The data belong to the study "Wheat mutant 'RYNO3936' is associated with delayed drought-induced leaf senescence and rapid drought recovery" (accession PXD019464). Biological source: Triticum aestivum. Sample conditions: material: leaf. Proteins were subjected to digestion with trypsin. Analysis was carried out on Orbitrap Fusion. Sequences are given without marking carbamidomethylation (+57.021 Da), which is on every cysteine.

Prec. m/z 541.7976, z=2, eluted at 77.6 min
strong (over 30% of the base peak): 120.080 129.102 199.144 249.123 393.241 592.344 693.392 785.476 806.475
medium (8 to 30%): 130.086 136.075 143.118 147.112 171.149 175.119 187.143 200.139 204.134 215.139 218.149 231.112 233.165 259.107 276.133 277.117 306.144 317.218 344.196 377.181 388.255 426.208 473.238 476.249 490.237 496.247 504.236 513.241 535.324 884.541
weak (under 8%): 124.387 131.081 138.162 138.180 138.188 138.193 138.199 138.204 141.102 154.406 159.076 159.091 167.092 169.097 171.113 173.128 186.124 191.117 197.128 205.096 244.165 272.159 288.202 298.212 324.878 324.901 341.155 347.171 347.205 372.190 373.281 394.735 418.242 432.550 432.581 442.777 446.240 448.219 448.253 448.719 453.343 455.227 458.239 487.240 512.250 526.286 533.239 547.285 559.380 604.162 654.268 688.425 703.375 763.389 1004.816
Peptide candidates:
1. EFITGFAVAK - 99%
Modifications: none
Formula: C52H79N11O14
Calculated monoisotopic mass: 1081.5808 Da
Precursor mass error: -0.1 ppm
Explained intensity: 55%
Cleavages seen: 8 of 9
Observed mass: 1081.581 Da
Order not fixed by the main ion series: E1-F2
Assigned peaks: y1 +K at 147.11; y2 +A at 218.15; y3 +V at 317.22; y4 +A at 388.26; y5 +F at 535.32; y6 +G at 592.34; y7 +T at 693.39; y8 +I at 806.48; b2 +EF at 277.12; y1-H2O at 129.10; y1-NH3 at 130.09; y2-H2O at 200.14; y8-H2O++ at 394.74; b2-H2O at 259.11; b3-H2O at 372.19; b4-H2O at 473.24; a2 at 249.12; internal-TG-CO at 131.08; internal-AV-CO at 143.12; internal-TG at 159.08; internal-AV at 171.11; internal-IT-CO at 187.14; internal-IT-H2O at 197.13; internal-GF at 205.10; internal-IT at 215.14; internal-ITG at 272.16; internal-GFA at 276.13; internal-TGF at 306.14; internal-TGFA at 377.18; immonium F at 120.08